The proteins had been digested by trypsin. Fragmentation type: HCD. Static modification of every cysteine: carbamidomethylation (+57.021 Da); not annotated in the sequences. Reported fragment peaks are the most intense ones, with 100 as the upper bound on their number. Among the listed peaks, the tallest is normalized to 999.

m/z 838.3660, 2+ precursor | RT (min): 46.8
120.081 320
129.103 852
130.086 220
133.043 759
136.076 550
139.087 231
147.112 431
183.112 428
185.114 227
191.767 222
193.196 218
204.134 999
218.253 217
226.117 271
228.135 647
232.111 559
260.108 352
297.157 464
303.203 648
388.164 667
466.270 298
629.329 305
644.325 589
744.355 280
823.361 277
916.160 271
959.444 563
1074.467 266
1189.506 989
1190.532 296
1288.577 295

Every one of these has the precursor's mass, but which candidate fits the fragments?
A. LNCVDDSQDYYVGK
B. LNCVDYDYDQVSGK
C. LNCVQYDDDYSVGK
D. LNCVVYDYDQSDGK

Answer: A
Number of matched b and y ions: 12 for A, 7 for B, 7 for C and 6 for D.

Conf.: 99%
Peak annotations: 129.103 is y1-H2O; 130.086 is y1-NH3; 133.043 is imm C(cam); 136.076 is imm Y; 147.112 is y1; 204.134 is y2; 228.135 is b2; 232.111 is internal CV-CO; 260.108 is internal CV; 303.203 is y3; 388.164 is b3; 466.270 is y4; 629.329 is y5; 744.355 is y6; 959.444 is y8; 1074.467 is y9; 1189.506 is y10; 1288.577 is y11